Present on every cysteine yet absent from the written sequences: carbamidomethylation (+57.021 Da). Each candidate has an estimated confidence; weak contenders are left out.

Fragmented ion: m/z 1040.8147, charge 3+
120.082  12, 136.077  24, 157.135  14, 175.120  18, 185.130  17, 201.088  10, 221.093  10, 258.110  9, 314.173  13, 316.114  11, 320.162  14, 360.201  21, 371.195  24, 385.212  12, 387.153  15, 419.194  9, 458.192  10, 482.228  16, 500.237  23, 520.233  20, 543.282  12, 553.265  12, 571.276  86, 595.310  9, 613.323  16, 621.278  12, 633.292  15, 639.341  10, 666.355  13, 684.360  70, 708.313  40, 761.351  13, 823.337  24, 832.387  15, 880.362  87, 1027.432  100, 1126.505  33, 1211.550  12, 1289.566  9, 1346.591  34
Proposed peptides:
* ALADAQ[Deamidated]IPYSAVDQACVGYVFGDSTCGQR, 95%
Modified residues: deamidation on Q6
Calculated monoisotopic mass: 3119.3965 Da
Error: +8.3 ppm
Share of listed intensity explained: 85%
Cleavages seen: 15 of 28
Taxon: Homo sapiens
Labelled peaks: {"120.082": "imm(F)", "136.077": "imm(Y)", "157.135": "a2", "175.120": "y1", "185.130": "b2", "201.088": "int AQ[Deamidated]", "221.093": "int GY", "258.110": "int ADA", "314.173": "int AQ[Deamidated]I", "316.114": "int DAQ[Deamidated]", "320.162": "int VGY", "360.201": "y3", "371.195": "b4", "387.153": "int ADAQ[Deamidated]", "419.194": "int PYSA", "520.233": "y4", "543.282": "a6", "553.265": "b6-H2O", "571.276": "b6", "621.278": "y5", "633.292": "int PYSAVD", "666.355": "b7-H2O", "684.360": "b7", "708.313": "y6", "823.337": "y7", "880.362": "y8", "1027.432": "y9", "1126.505": "y10", "1289.566": "y11", "1346.591": "y12"}

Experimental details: Sample origin: Homo sapiens. Recorded for this sample: method: Q Exactive, LC-MS/MS. The digestion used trypsin. The fragmentation method was HCD.